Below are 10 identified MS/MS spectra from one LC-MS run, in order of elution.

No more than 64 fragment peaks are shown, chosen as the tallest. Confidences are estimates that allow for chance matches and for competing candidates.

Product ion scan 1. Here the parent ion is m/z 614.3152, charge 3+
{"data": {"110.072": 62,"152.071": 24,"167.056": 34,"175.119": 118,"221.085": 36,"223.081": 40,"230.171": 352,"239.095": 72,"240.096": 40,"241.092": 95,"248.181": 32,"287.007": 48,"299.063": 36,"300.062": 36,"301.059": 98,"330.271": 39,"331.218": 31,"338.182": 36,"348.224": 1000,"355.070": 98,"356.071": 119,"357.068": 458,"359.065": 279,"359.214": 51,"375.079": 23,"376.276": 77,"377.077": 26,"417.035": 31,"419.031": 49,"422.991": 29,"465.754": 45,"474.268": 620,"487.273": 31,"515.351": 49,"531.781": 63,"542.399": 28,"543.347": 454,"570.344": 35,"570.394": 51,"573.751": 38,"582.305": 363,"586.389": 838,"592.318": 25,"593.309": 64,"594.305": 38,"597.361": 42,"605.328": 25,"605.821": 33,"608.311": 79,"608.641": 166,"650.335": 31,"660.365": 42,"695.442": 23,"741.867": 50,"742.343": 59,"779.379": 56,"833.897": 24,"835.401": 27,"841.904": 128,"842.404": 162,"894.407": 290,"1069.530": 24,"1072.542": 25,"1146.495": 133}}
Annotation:
376.276 → y1
695.442 → y3
348.224 → y3++
474.268 → y5++
531.781 → y6++
741.867 → y10++
359.214 → b1
487.273 → b3
650.335 → b4
779.379 → b5
894.407 → b6
1146.495 → b8
573.751 → b8++
515.351 → y2-NH3
465.754 → y5-NH3++
331.218 → a1
608.311 → prec-H2O+++
608.641 → prec-NH3+++
110.072 → H immonium
230.171 → whole tag
Peptide matches:
1. [+229.1629]-EGAYEDHDYRK[+229.1629] - high

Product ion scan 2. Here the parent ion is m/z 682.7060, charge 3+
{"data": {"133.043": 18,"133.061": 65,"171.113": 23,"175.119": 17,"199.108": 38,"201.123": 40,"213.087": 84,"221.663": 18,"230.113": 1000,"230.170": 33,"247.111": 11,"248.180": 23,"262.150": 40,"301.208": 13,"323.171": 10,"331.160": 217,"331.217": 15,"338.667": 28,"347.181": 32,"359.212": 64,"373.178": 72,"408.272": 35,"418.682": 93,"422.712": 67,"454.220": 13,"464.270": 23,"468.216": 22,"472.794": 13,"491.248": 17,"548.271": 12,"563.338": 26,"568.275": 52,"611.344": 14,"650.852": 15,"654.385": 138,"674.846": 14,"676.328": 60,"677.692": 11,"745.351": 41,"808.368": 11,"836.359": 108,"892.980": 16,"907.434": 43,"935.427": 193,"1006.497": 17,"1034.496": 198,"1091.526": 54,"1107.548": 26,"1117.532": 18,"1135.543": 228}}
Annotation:
175.119 → y1
262.150 → y2
408.272 → b3++
472.794 → b4++
892.980 → b11++
230.170 → whole tag
Peptide matches:
1. [+229.1629]-K[+229.1629]LDEPYVQHTDSR - fairly high

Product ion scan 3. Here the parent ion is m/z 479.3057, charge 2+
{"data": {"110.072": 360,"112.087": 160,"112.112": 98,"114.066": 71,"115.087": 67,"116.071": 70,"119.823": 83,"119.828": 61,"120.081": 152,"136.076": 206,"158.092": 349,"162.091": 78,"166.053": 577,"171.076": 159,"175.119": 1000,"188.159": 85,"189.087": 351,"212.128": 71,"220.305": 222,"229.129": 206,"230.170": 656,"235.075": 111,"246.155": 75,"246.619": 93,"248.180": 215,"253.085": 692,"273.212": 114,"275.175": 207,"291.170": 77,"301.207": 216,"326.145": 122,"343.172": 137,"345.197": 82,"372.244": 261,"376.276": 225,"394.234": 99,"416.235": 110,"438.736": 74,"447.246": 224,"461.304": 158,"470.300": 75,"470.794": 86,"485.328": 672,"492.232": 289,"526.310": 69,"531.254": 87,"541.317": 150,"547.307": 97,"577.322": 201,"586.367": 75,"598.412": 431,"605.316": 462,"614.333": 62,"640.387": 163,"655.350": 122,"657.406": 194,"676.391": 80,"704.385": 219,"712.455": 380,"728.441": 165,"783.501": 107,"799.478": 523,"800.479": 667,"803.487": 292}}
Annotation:
175.119 → y1
246.155 → y2
586.367 → y5
657.406 → y6
301.207 → b1
372.244 → b2
485.328 → b3
598.412 → b4
712.455 → b5
158.092 → y1-NH3
229.129 → y2-NH3
343.172 → y3-NH3
273.212 → a1
470.300 → prec-H2O++
470.794 → prec-NH3++
112.087 → R-NH3 immonium
230.170 → whole tag
Peptide matches:
1. [+229.1629]-AALLNAR - high

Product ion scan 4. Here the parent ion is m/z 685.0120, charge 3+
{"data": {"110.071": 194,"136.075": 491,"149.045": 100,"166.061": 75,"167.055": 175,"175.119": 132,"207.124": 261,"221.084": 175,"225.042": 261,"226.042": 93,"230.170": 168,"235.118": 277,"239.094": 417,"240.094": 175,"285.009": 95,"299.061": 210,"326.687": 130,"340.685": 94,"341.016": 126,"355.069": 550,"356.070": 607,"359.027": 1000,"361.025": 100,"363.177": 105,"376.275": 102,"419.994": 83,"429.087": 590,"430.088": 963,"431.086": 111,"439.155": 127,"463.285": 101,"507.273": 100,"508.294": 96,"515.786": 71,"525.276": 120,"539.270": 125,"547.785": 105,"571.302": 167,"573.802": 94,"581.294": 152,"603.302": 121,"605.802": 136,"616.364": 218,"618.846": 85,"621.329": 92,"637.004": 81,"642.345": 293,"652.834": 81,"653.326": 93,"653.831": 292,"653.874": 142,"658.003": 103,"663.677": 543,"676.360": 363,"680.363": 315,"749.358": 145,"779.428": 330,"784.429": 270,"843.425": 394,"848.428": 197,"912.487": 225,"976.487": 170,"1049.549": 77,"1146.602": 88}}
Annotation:
175.119 → y1
749.358 → y6
848.428 → y7
976.487 → y8
605.802 → y10++
581.294 → b3
680.363 → b4
843.425 → b5
539.270 → b7++
603.302 → b8++
652.834 → b9++
784.429 → y7-CH4SO
912.487 → y8-CH4SO
1049.549 → y9-CH4SO
1146.602 → y10-CH4SO
573.802 → y10-CH4SO++
616.364 → b4-CH4SO
779.428 → b5-CH4SO
663.677 → prec-CH4SO+++
110.071 → H immonium
136.075 → Y immonium
230.170 → whole tag
Peptide matches:
1. [+229.1629]-GM[+15.9949]FVYPHQVEQVM[+15.9949]AR - high

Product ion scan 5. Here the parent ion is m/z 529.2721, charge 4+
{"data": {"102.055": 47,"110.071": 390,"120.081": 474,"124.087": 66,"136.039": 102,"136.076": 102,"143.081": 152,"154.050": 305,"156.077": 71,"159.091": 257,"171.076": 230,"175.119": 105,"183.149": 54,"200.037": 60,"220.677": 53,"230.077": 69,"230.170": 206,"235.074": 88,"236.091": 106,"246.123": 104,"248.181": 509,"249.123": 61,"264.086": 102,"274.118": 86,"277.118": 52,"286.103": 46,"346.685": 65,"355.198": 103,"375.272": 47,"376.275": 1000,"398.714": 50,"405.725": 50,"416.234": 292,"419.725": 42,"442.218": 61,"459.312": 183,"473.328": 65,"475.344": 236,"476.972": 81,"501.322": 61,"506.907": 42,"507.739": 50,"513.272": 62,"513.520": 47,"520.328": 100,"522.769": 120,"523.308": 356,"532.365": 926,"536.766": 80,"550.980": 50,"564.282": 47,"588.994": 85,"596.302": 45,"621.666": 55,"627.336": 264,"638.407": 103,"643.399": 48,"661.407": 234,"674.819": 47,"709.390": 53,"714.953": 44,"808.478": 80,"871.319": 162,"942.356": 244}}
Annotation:
376.275 → y1
475.344 → y2
532.365 → y3
661.407 → y4
808.478 → y5
643.399 → y4-H2O
513.272 → prec-CH4SO++++
102.055 → E immonium
110.071 → H immonium
120.081 → F immonium
230.170 → whole tag
513.520 → prec-CH4SO++++ iso1
Peptide matches:
1. [+229.1629]-SM[+15.9949]DNFLSEHFEGVK[+229.1629] - fairly high

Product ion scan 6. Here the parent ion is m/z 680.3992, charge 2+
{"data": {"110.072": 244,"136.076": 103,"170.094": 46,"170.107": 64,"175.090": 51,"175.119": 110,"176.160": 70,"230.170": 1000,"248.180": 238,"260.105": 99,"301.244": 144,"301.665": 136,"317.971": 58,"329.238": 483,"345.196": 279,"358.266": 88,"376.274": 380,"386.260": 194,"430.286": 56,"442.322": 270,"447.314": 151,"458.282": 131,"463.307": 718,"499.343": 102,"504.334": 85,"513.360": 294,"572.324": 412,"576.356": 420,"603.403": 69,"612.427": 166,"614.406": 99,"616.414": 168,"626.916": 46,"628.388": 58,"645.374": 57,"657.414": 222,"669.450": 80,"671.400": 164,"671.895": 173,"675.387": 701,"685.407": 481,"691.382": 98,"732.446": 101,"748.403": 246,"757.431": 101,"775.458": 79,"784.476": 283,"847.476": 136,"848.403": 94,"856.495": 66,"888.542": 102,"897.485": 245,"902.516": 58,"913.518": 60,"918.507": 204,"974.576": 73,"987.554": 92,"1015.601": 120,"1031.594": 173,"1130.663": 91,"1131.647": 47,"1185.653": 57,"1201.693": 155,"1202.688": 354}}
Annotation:
376.274 → y1
463.307 → y2
675.387 → y4
902.516 → y6
1015.601 → y7
345.196 → b1
458.282 → b2
572.324 → b3
685.407 → b4
897.485 → b6
358.266 → y1-H2O
430.286 → a2
657.414 → a4
671.400 → prec-H2O++
671.895 → prec-NH3++
230.170 → whole tag
Peptide matches:
1. [+229.1629]-DLNIPDSK[+229.1629] - high
Looks chimeric with: [+229.1629]-GVLEEVQK[+229.1629]/2 at m/z 680.42, with b2 386.260, b3 499.343, y2 504.334, y3 603.403, b4 628.388, y4 732.446, b5 757.431, b6 856.495, y6 974.576

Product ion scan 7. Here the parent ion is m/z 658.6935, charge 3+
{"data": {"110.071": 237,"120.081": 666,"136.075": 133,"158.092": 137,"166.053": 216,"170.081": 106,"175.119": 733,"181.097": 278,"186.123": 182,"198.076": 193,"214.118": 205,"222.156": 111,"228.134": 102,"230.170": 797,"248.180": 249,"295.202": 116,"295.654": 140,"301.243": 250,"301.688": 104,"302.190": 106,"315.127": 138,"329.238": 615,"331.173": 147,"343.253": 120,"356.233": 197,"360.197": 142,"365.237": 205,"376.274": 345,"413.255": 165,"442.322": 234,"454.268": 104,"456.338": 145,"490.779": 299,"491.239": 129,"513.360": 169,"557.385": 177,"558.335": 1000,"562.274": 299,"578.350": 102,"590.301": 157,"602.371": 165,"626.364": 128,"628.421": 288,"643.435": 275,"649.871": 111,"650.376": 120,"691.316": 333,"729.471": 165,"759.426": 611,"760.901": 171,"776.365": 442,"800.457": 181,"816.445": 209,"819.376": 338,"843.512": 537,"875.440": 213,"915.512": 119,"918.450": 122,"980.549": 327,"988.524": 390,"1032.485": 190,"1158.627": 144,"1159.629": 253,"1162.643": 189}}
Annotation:
175.119 → y1
360.197 → y3
491.239 → y4
562.274 → y5
691.316 → y6
819.376 → y7
918.450 → y8
1032.485 → y9
343.253 → b1
456.338 → b2
557.385 → b3
628.421 → b4
729.471 → b5
843.512 → b6
158.092 → y1-NH3
230.170 → whole tag
Peptide matches:
1. [+229.1629]-LITATNVNVQEAMANR - high
Looks chimeric with: [+229.1629]-VIAMDGVNLR/2 at m/z 658.88, with b2 442.322, b3 513.360, y5 558.335, b5 759.426, b6 816.445, y8 875.440, b7 915.512, y9 988.524

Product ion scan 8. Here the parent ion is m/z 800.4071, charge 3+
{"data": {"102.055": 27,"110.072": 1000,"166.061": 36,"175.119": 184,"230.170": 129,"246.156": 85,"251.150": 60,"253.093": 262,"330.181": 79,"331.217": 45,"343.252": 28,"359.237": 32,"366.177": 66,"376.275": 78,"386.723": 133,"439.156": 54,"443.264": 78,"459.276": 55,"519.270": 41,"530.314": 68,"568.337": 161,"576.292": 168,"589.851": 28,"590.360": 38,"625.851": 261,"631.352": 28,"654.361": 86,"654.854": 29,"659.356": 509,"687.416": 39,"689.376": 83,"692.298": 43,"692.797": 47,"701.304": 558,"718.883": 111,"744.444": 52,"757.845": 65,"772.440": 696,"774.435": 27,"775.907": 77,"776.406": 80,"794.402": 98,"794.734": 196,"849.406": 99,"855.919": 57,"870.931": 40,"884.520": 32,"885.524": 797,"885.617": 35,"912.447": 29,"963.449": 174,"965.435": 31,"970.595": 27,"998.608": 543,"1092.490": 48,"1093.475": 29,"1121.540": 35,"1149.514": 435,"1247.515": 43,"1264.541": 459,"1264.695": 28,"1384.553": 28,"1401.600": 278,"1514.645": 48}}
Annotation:
175.119 → y1
246.156 → y2
359.237 → y3
519.270 → y4
576.292 → y5
689.376 → y6
849.406 → y7
963.449 → y8
1092.490 → y9
1149.514 → y10
1264.541 → y11
1401.600 → y12
701.304 → y12++
757.845 → y13++
870.931 → y15++
331.217 → b1
459.276 → b2
530.314 → b3
659.356 → b4
772.440 → b5
885.524 → b6
998.608 → b7
568.337 → b8++
625.851 → b9++
654.361 → b10++
718.883 → b11++
775.907 → b12++
855.919 → b13++
1247.515 → y11-NH3
692.298 → y12-H2O++
692.797 → y12-NH3++
744.444 → a5
794.402 → prec-H2O+++
794.734 → prec-NH3+++
251.150 → int(IH)
253.093 → int(HD)
366.177 → int(IHD)
439.156 → int(HDGE)
102.055 → E immonium
110.072 → H immonium
230.170 → whole tag
776.406 → b12++ iso1
Peptide matches:
1. [+229.1629]-TQAEILIHDGENC[+57.0215]LGC[+57.0215]IAR - high

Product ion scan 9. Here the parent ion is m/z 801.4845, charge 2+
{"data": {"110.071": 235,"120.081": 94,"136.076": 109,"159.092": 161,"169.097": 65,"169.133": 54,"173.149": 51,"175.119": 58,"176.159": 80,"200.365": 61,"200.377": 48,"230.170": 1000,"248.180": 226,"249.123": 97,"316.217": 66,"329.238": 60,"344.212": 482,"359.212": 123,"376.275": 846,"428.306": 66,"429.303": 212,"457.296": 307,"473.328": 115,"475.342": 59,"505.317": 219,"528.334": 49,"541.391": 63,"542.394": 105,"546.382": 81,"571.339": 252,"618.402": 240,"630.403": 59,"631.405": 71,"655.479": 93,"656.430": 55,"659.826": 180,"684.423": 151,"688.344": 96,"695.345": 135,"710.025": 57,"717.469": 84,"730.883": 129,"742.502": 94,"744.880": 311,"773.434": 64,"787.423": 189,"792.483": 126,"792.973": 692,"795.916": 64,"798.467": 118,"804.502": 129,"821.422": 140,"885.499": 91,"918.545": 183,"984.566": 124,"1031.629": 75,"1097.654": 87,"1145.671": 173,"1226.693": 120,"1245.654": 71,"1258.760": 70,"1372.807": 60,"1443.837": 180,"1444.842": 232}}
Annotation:
376.275 → y1
505.317 → y2
618.402 → y3
717.469 → y4
804.502 → y5
918.545 → y6
1031.629 → y7
1145.671 → y8
1258.760 → y9
344.212 → b1
457.296 → b2
571.339 → b3
684.423 → b4
798.467 → b5
885.499 → b6
984.566 → b7
1097.654 → b8
1226.693 → b9
316.217 → a1
429.303 → a2
656.430 → a4
792.483 → prec-H2O++
792.973 → prec-NH3++
230.170 → whole tag
Peptide matches:
1. [+229.1629]-NINLNSVLEK[+229.1629] - high

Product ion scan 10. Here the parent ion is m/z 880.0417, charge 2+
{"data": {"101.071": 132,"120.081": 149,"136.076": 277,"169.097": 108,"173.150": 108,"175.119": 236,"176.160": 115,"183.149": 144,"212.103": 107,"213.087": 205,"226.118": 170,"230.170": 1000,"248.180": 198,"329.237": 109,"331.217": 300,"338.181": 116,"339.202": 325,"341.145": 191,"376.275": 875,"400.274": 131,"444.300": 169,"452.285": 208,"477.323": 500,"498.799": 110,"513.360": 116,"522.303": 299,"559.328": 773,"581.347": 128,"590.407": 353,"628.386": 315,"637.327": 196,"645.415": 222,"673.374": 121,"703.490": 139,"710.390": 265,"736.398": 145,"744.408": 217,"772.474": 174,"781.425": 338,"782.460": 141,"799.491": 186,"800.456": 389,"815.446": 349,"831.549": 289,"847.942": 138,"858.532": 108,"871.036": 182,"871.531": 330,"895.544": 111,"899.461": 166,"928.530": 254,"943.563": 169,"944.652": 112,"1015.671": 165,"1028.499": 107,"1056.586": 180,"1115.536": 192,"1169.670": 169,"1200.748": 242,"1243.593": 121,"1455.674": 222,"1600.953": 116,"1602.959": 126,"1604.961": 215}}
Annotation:
376.275 → y1
477.323 → y2
590.407 → y3
703.490 → y4
831.549 → y5
1015.671 → y7
1200.748 → y9
331.217 → b1
444.300 → b2
559.328 → b3
673.374 → b4
744.408 → b5
815.446 → b6
928.530 → b7
1056.586 → b8
1169.670 → b9
871.036 → prec-H2O++
871.531 → prec-NH3++
101.071 → Q immonium
230.170 → whole tag
Peptide matches:
1. [+229.1629]-TIDNAAIQILTK[+229.1629] - high

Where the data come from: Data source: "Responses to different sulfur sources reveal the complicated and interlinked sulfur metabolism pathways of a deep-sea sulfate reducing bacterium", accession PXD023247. This sample is of Oceanidesulfovibrio marinus origin. Sample conditions: run type: fraction series; strain: CS1; material: cells. Proteins were digested with trypsin. Mass spectrometer: Q Exactive Plus. Fragmentation method: HCD.